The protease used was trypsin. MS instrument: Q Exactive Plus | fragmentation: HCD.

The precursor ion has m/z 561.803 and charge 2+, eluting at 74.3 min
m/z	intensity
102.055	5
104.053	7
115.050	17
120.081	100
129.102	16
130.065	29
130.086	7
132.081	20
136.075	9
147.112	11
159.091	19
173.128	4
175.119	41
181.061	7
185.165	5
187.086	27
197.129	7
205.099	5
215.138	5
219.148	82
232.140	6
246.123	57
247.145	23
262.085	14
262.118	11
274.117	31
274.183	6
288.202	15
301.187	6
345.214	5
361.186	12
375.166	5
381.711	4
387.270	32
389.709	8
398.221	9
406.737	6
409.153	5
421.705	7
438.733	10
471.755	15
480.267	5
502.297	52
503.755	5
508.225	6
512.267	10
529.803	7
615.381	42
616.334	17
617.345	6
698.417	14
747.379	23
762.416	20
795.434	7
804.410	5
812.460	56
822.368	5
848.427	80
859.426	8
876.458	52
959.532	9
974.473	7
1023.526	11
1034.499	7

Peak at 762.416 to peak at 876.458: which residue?
The step is 114.042; asparagine (N) has residue mass 114.043 and matches it.

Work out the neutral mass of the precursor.
The neutral mass is 1121.591 Da, from (m/z − 1.00728) × 2.

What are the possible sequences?
VFNM[Oxidation]IDVLR
ID confidence: secure

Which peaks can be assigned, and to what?
175.119 = y1, 288.202 = y2, 387.270 = y3, 502.297 = y4, 615.381 = y5, 762.416 = y6, 381.711 = y6++, 876.458 = y7, 438.733 = y7++, 1023.526 = y8, 512.267 = y8++, 247.145 = b2, 361.186 = b3, 508.225 = b4, 698.417 = y6-CH4SO, 812.460 = y7-CH4SO, 859.426 = y7-NH3, 406.737 = y7-CH4SO++, 959.532 = y8-CH4SO, 480.267 = y8-CH4SO++, 503.755 = y8-NH3++, 219.148 = a2, 529.803 = parent-CH4SO++, 262.085 = internal NM[Oxidation], 262.118 = internal FN, 375.166 = internal NM[Oxidation]I, 409.153 = internal FNM[Oxidation], 104.053 = Imm-M, 120.081 = Imm-F

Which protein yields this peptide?
4-hydroxy-tetrahydrodipicolinate reductase (Mp_1g15270, A0AAF6AQE8), residues 347 to 355.

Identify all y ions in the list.
y1, y2, y3, y4, y5, y6, y7 and y8.

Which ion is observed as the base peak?
The ion Imm-F gives the peak at m/z 120.081; it corresponds to the immonium ion of phenylalanine.